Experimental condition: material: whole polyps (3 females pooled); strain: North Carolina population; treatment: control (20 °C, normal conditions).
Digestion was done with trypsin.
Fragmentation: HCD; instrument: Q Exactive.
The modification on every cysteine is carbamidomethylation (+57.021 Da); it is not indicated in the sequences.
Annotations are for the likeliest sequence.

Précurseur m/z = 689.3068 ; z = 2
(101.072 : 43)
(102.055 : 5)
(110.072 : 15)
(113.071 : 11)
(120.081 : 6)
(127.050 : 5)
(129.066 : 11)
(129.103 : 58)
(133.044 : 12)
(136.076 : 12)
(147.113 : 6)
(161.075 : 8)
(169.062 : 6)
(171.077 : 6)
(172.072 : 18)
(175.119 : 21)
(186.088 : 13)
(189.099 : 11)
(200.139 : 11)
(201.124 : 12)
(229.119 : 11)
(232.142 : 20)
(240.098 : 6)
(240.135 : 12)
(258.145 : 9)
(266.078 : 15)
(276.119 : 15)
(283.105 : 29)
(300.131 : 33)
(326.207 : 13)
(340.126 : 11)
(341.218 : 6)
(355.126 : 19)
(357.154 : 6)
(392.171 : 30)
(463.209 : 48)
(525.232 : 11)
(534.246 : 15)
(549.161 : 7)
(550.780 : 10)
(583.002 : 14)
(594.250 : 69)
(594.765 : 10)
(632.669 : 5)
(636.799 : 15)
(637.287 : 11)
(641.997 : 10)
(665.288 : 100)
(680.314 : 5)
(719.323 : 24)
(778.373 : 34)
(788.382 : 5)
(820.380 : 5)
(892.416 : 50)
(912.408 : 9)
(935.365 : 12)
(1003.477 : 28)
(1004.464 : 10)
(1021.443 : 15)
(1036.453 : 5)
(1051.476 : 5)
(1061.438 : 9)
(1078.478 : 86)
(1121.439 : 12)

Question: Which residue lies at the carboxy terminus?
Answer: R (arginine).

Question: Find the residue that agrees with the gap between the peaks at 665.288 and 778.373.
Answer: Observed difference: 113.085. Matching residue: leucine or isoleucine (L/I). Residue mass: 113.084.

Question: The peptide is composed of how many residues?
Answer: It contains 13 residues.

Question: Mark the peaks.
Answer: y1 +R (175.119) | y2 +G (232.142) | y3 +C (392.171) | y4 +A (463.209) | y5 +M (594.250) | y6 +A (665.288) | y7 +L (778.373) | y8 +N (892.416) | y10 +GE (1078.478) | b2 +NG (172.072) | b3 +Q (300.131) | b4 +G (357.154) | y11-H2O^2+ (594.765) | b3-NH3 (283.105) | b4-NH3 (340.126) | int(GQ) (186.088) | Q immonium (101.072) | E immonium (102.055) | C(cam) immonium (133.044)

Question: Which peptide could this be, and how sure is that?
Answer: NGQGENLAMACGR (confidence 0.99)

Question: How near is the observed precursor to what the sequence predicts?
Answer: Using the theoretical m/z of 689.3035, one obtains an error of +4.7 ppm.

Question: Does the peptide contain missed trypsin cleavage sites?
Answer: There are none.